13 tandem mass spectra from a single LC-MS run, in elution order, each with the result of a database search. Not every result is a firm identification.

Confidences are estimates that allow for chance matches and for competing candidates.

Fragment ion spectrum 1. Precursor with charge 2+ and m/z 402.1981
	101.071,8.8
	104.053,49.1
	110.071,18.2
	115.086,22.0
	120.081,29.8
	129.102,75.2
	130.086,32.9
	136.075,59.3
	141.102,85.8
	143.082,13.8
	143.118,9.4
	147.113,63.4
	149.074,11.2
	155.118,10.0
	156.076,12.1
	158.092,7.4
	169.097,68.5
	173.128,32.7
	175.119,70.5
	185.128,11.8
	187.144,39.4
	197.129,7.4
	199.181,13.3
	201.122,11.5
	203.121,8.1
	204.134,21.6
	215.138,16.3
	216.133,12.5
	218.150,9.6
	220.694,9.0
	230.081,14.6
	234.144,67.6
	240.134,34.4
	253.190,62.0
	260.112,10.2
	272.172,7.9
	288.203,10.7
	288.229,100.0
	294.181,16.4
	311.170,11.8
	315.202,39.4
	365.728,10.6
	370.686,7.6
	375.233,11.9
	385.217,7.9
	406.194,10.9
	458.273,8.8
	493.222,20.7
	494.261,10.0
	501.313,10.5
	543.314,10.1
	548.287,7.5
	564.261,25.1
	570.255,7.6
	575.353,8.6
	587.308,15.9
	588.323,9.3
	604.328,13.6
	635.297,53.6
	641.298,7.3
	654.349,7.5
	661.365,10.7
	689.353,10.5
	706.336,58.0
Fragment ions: {"y1": 147.113, "y2": 234.144, "y4": 406.194, "y5": 493.222, "y6": 564.261, "y7": 635.297, "y8": 706.336, "b2": 169.097, "b3": 240.134, "b4": 311.170, "b7": 570.255, "y1-H2O": 129.102, "y1-NH3": 130.086, "y2-H2O": 216.133, "a2": 141.102}
Suggested sequence: PAAASGDSK, probability 99%
PTMs: none; Theoretical neutral mass: 802.3821 Da; Precursor mass error: -0.6 ppm; Residues the ladder does not order: G6-D7

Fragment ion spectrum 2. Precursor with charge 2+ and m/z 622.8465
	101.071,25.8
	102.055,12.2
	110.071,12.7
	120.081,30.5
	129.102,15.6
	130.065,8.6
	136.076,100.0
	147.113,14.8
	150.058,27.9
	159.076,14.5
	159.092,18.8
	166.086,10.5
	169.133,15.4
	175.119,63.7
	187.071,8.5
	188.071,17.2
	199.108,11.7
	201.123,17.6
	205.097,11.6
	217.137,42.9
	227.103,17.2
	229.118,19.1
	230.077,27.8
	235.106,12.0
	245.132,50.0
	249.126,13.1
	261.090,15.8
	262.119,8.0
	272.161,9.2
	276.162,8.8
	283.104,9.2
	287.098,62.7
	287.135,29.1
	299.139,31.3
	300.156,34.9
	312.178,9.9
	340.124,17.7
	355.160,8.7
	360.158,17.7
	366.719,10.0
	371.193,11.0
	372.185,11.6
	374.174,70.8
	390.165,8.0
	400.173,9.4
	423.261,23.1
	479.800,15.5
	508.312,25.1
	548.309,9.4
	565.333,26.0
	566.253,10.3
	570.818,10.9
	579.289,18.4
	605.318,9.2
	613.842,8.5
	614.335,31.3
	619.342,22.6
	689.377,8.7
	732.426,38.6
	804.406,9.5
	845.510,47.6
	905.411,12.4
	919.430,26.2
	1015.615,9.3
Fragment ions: {"y1": 175.119, "y2": 312.178, "y4": 619.342, "y5": 732.426, "y5++": 366.719, "y6": 845.510, "y6++": 423.261, "y7++": 479.800, "y8": 1015.615, "y8++": 508.312, "y9++": 565.333, "b2": 230.077, "b3": 287.098, "precursor-H2O++": 613.842, "precursor-NH3++": 614.335, "immonium H": 110.071}
Suggested sequence: DNGLLLH[Carbamidomethyl]IHR, probability 70%

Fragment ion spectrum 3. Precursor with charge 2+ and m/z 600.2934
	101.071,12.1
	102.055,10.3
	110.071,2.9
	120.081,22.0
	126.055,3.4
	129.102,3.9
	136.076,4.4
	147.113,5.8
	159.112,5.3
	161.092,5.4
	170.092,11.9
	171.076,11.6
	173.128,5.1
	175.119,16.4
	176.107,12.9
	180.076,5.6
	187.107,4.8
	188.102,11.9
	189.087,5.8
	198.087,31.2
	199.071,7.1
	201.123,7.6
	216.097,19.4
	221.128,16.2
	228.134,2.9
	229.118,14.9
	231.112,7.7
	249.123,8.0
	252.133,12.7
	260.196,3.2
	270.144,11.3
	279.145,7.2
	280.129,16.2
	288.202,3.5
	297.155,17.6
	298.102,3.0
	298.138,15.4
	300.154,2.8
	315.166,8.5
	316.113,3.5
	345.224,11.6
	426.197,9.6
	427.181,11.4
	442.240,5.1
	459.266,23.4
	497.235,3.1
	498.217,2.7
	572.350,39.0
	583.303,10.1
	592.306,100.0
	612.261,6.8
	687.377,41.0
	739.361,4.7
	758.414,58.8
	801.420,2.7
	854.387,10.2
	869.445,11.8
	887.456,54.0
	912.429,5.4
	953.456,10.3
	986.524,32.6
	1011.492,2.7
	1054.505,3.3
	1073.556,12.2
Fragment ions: {"y1": 147.113, "y8": 912.429, "y9": 1011.492, "b2": 189.087, "y1-H2O": 129.102, "b2-H2O": 171.076, "b3-H2O": 270.144, "a2": 161.092, "immonium E": 102.055, "immonium F": 120.081}
Suggested sequence: TSVDSLSESFK, probability 50%

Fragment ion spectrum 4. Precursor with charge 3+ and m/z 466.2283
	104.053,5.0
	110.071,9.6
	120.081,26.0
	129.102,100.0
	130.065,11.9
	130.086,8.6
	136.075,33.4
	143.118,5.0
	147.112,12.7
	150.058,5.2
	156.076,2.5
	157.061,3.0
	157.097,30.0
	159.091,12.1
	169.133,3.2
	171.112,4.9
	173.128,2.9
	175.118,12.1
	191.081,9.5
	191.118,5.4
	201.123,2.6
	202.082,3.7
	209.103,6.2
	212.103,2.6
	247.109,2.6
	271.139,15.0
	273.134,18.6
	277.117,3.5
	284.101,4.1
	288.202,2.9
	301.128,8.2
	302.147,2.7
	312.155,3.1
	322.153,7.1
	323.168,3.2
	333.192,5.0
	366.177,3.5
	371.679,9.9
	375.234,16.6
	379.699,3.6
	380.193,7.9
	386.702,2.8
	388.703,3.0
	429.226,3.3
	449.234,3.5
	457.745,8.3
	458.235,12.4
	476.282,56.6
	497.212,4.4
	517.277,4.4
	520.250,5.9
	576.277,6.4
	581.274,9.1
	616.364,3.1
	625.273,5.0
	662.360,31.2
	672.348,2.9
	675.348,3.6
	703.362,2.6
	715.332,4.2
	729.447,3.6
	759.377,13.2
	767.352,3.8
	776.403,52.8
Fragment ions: {"y1": 147.112, "y4": 576.277, "y5": 675.348, "y6++": 386.702, "b3": 366.177, "b4": 497.212, "b6": 625.273, "y1-H2O": 129.102, "y1-NH3": 130.086, "immonium M": 104.053, "immonium H": 110.071, "immonium W": 159.091}
Suggested sequence: HIDMAGPVWNEK, probability 80%

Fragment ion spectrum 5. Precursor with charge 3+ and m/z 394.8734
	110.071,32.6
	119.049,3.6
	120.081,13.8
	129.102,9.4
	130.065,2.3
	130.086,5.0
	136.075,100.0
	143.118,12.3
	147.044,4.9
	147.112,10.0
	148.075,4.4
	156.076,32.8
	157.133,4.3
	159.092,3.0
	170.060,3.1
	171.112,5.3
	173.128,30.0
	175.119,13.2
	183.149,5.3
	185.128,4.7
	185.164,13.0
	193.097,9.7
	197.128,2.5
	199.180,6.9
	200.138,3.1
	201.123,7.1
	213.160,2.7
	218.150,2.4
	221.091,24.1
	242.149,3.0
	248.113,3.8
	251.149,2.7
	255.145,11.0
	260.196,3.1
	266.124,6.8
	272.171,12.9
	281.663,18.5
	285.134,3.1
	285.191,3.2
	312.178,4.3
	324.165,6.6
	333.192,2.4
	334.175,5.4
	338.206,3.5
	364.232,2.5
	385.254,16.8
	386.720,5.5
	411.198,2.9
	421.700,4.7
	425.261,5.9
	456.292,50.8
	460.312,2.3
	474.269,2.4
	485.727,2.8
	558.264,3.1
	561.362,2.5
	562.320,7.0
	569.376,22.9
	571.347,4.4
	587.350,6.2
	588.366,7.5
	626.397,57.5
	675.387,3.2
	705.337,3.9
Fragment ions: {"y1": 156.076, "y3": 324.165, "y4": 411.198, "y5": 558.264, "y6": 705.337, "y7++": 421.700, "y9++": 485.727, "b2": 213.160, "a2": 185.164, "immonium H": 110.071, "immonium F": 120.081}
Suggested sequence: IVGAHFFSPAH, probability 90%
PTMs: none; Theoretical neutral mass: 1181.5982 Da; Precursor mass error: +0.2 ppm; Residues the ladder does not order: I1-V2, G3-A4, P9-A10

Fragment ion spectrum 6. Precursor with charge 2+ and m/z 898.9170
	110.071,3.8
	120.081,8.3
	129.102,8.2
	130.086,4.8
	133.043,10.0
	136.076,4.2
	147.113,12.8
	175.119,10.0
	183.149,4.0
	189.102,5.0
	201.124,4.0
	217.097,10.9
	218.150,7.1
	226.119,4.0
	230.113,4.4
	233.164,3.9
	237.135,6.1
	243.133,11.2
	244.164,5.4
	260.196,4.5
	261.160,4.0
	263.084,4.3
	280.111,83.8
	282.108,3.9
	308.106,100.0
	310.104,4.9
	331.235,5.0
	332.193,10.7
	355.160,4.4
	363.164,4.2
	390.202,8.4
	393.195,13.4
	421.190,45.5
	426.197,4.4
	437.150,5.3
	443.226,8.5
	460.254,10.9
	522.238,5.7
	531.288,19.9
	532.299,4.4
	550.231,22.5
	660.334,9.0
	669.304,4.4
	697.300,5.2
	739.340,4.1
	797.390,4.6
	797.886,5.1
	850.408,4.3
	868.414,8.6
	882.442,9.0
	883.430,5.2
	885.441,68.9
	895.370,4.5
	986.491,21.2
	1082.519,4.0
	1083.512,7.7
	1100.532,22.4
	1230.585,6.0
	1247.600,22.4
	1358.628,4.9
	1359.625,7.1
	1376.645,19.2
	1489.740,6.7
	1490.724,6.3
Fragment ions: {"y1": 147.113, "y2": 218.150, "y3": 332.193, "y4": 460.254, "y5": 531.288, "y6": 660.334, "y8": 885.441, "y8++": 443.226, "y9": 986.491, "y10": 1100.532, "y11": 1247.600, "y12": 1376.645, "y13": 1489.740, "b2": 308.106, "b3": 421.190, "b4": 550.231, "b5": 697.300, "y1-H2O": 129.102, "y1-NH3": 130.086, "y2-NH3": 201.124, "y8-NH3": 868.414, "y10-H2O": 1082.519, "y10-NH3": 1083.512, "y11-NH3": 1230.585, "y12-H2O": 1358.628, "y12-NH3": 1359.625, "b7-NH3": 895.370, "a1": 133.043, "a2": 280.111, "a3": 393.195, "a4": 522.238, "a5": 669.304, "int. PQ": 226.119, "int. FI-CO": 233.164, "int. IE": 243.133, "int. FI": 261.160, "int. PQE": 355.160, "int. FNT": 363.164, "int. FIE": 390.202, "int. PQEA": 426.197, "immonium F": 120.081}
Suggested sequence: C[Carbamidomethyl]FIEFNTPQEAQNAK, probability 99%
PTMs: carbamidomethylation on C1; Theoretical neutral mass: 1795.8199 Da; Precursor mass error: -0.3 ppm; Residues the ladder does not order: C1-F2, P8-Q9

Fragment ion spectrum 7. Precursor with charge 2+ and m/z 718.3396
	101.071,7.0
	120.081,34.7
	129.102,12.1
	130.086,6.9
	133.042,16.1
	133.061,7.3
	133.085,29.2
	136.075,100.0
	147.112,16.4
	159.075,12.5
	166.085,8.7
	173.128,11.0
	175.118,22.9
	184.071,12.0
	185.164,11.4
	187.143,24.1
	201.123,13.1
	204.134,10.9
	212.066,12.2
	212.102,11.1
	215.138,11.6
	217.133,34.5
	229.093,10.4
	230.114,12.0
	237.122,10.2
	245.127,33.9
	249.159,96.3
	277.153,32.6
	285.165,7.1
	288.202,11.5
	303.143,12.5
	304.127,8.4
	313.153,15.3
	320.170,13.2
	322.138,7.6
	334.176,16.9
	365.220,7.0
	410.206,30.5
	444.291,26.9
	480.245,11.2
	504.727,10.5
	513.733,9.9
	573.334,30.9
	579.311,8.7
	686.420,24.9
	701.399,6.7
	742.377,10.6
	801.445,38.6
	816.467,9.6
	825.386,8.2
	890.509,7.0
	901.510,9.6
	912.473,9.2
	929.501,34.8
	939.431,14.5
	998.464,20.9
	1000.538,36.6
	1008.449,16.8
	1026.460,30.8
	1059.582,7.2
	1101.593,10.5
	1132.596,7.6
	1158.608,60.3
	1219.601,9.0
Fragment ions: {"y1": 166.085, "y2": 313.153, "y3": 410.206, "b2": 320.170, "b7": 825.386, "b8": 939.431, "b9": 1026.460, "b9++": 513.733, "b2-NH3": 303.143, "b9-H2O": 1008.449, "b9-H2O++": 504.727, "a9": 998.464, "immonium F": 120.081, "immonium Y": 136.075}
Suggested sequence: YRPASSYNSPFF, probability 99%
PTMs: none; Theoretical neutral mass: 1434.6568 Da; Precursor mass error: +5.5 ppm; Residues the ladder does not order: Y1-R2, P3-Y7

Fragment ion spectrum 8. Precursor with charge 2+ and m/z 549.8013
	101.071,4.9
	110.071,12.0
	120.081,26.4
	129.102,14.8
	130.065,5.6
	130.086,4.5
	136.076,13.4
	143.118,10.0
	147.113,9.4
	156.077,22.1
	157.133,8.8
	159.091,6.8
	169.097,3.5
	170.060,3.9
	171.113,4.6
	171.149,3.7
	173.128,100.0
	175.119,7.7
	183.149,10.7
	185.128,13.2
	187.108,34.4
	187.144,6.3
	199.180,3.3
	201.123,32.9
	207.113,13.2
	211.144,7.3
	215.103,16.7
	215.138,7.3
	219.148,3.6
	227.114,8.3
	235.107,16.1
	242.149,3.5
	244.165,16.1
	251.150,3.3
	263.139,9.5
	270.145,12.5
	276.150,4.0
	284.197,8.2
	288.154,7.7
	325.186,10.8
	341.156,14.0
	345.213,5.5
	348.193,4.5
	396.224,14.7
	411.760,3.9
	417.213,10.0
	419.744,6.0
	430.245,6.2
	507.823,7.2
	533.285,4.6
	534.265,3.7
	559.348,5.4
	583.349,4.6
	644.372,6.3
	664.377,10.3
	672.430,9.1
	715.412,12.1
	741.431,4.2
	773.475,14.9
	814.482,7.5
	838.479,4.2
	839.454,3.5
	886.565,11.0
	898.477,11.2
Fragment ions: {"y1": 156.077, "y2": 227.114, "y3": 341.156, "y5++": 276.150, "y6": 664.377, "y8": 898.477, "b2": 201.123, "b3": 288.154, "y5-NH3": 534.265, "b3-H2O": 270.145, "b4-H2O": 417.213, "a2": 173.128, "int. PIN": 325.186, "int. ISF": 348.193, "int. PINA": 396.224, "immonium H": 110.071, "immonium F": 120.081}
Suggested sequence: SISFLPINAH, probability 99%
PTMs: none; Theoretical neutral mass: 1097.5869 Da; Precursor mass error: +1.0 ppm; Residues the ladder does not order: S1-I2, P6-I7

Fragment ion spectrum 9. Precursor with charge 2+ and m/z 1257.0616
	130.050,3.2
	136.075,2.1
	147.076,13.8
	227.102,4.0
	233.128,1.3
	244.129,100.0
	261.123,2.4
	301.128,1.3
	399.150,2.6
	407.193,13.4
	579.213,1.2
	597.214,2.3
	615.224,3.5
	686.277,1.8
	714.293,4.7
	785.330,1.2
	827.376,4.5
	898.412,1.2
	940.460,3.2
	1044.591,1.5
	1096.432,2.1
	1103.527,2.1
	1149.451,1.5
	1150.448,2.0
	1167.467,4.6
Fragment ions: {"y1": 147.076, "y2": 244.129, "y3": 407.193, "b2": 301.128, "b4": 579.213, "b10": 1096.432, "b11": 1167.467, "y1-NH3": 130.050, "y2-NH3": 227.102, "b11-H2O": 1149.451, "b11-NH3": 1150.448, "int. YP-CO": 233.128, "int. YP": 261.123, "int. PGED": 399.150, "int. PGEDSE": 615.224, "immonium Y": 136.075}
Suggested sequence: WNYDGSSTGQAPGEDSEVILYPQ, probability 90%
PTMs: none; Theoretical neutral mass: 2512.1030 Da; Precursor mass error: +2.2 ppm; Residues the ladder does not order: W1-N2, Y3-D4, G5-Q10, P12-L20

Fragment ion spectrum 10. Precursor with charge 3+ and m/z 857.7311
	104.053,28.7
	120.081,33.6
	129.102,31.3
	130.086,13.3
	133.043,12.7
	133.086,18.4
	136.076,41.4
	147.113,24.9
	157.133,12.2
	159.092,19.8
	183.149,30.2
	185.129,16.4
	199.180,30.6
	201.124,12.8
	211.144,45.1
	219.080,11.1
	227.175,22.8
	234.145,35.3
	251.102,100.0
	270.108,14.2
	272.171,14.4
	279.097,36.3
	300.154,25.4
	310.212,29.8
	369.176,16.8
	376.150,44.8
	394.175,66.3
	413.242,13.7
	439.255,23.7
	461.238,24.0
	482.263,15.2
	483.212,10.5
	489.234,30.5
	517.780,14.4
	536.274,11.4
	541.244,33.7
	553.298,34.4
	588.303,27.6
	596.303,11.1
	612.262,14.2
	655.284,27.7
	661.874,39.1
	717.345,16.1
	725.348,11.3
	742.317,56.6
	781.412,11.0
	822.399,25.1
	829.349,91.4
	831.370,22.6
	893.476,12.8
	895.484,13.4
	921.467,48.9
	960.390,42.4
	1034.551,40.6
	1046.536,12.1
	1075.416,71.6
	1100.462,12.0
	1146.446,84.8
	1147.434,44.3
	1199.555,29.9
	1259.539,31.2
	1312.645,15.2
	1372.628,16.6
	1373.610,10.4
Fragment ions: {"y1": 147.113, "y2": 234.145, "y3": 394.175, "y4": 541.244, "y5": 655.284, "y6": 742.317, "y7": 829.349, "y8": 960.390, "y9": 1075.416, "y10": 1146.446, "y11": 1259.539, "y12": 1372.628, "b2": 279.097, "b3": 376.150, "b4": 489.234, "b5": 588.303, "b6": 717.345, "b11": 1199.555, "b12": 1312.645, "y1-H2O": 129.102, "y1-NH3": 130.086, "a2": 251.102, "a4": 461.238, "int. IA-CO": 157.133, "int. PL-CO": 183.149, "int. IA": 185.129, "int. LI-CO": 199.180, "int. PL": 211.144, "int. MS": 219.080, "int. LI": 227.175, "int. PDG": 270.108, "int. IAD": 300.154, "int. PLV": 310.212, "int. PDGV": 369.176, "int. LIAD": 413.242, "int. PLVE": 439.255, "int. PDGVL": 482.263, "int. PLVEN": 553.298, "immonium M": 104.053, "immonium F": 120.081, "immonium C(cam)": 133.043, "immonium Y": 136.076}
Suggested sequence: DYPLVENPDGVLIADMSSNFC[Carbamidomethyl]SK, probability 99%
PTMs: carbamidomethylation on C21; Theoretical neutral mass: 2570.1669 Da; Precursor mass error: +1.8 ppm; Protein: Phosphoserine aminotransferase 2, chloroplastic (PSAT2, Q9SHP0); Protein positions: 219-241; Species: Arabidopsis thaliana; Residues the ladder does not order: D1-Y2, N7-V11

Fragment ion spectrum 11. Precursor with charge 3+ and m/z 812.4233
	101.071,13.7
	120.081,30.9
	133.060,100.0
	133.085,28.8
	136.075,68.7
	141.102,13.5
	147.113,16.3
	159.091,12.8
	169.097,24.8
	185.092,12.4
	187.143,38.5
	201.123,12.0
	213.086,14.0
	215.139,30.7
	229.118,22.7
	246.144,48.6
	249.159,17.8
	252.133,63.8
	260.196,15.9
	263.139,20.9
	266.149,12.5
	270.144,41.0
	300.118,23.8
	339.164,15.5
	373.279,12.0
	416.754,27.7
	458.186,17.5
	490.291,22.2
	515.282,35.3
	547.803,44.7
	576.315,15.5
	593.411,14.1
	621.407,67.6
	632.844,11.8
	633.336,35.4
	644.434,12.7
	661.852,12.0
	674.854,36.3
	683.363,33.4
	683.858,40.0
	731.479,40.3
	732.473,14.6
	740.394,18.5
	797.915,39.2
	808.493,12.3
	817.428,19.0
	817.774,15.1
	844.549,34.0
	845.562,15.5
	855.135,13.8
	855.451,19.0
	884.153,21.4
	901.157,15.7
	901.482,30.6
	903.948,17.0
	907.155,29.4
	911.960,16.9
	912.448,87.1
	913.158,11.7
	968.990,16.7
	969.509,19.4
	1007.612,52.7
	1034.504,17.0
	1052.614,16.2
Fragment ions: {"y1": 147.113, "y2": 260.196, "y3": 373.279, "y3++": 187.143, "y6": 644.434, "y8": 844.549, "y9": 1007.612, "b5": 458.186, "immonium Q": 101.071, "immonium Y": 136.075}
Suggested sequence: ASPDSPTLDTSEQVYISSLALLK, probability 90%
PTMs: none; Theoretical neutral mass: 2434.2479 Da; Precursor mass error: +0.1 ppm; Protein: 26S proteasome non-ATPase regulatory subunit 14 homolog (RPN11, Q9LT08); Protein positions: 17-39; Species: Arabidopsis thaliana; Residues the ladder does not order: A1-S5, P6-V14, I16-S17, S18-A20

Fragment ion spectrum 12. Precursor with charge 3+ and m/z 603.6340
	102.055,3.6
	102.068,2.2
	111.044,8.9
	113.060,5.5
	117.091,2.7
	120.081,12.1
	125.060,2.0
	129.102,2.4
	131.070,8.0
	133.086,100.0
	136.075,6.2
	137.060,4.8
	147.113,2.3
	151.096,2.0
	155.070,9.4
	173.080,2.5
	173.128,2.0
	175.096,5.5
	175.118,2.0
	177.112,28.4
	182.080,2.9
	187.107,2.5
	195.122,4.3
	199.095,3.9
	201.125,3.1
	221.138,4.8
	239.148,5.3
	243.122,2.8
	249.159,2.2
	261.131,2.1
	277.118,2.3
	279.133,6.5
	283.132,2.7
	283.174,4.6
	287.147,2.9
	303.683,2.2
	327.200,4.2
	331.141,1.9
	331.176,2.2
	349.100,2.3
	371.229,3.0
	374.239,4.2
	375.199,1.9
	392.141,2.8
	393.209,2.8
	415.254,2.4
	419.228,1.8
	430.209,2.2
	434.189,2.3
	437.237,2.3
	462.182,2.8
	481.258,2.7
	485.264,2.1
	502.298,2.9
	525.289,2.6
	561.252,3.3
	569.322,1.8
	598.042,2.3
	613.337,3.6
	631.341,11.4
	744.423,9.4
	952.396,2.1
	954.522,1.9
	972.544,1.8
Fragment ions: {"y1": 147.113, "y4": 374.239, "y5": 502.298, "y6": 631.341, "y7": 744.423, "y9": 972.544, "b3": 349.100, "b4": 462.182, "b5": 561.252, "b8": 952.396, "y1-H2O": 129.102, "y9-H2O": 954.522, "a4": 434.189, "immonium E": 102.055, "immonium F": 120.081}
Suggested sequence: MC[Carbamidomethyl]GLVFEDLLEQGGLK, probability 99%
PTMs: carbamidomethylation on C2; Theoretical neutral mass: 1807.8848 Da; Precursor mass error: -2.6 ppm; Residues the ladder does not order: M1-G3, F6-E7, G13-L15

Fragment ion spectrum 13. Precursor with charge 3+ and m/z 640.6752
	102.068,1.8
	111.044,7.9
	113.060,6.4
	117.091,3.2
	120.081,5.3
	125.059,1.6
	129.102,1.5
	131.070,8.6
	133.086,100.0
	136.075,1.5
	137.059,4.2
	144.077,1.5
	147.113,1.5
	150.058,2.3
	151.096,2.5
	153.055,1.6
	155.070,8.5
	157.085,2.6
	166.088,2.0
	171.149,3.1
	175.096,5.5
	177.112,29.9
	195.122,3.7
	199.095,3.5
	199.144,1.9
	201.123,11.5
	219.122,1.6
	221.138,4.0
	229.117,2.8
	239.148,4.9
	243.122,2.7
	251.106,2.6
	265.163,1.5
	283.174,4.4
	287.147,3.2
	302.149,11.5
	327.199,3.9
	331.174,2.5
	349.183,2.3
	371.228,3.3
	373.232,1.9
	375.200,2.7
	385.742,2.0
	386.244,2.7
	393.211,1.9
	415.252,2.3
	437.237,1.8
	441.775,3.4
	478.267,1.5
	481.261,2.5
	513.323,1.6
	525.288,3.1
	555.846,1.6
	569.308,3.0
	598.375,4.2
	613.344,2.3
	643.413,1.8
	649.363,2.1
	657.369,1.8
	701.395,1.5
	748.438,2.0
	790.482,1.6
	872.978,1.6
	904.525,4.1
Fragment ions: {"y1": 147.113, "y6": 643.413, "y7": 790.482, "y8": 904.525, "b2": 229.117, "y1-H2O": 129.102, "y13-NH3++": 701.395, "a2": 201.123, "immonium F": 120.081}
Suggested sequence: DLSDATSNLVNFVNIVAK, probability 80%

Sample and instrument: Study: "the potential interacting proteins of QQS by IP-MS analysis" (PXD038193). Source organism: Arabidopsis thaliana. Sample conditions: material: anthers; time: flower stage 12-15; genotype: QQS overexpression (35S:QQS-Flag); extract: anti-FLAG immunoprecipitation. Digestion was done with trypsin. Tandem mass spectra were obtained on LTQ by means of HCD fragmentation.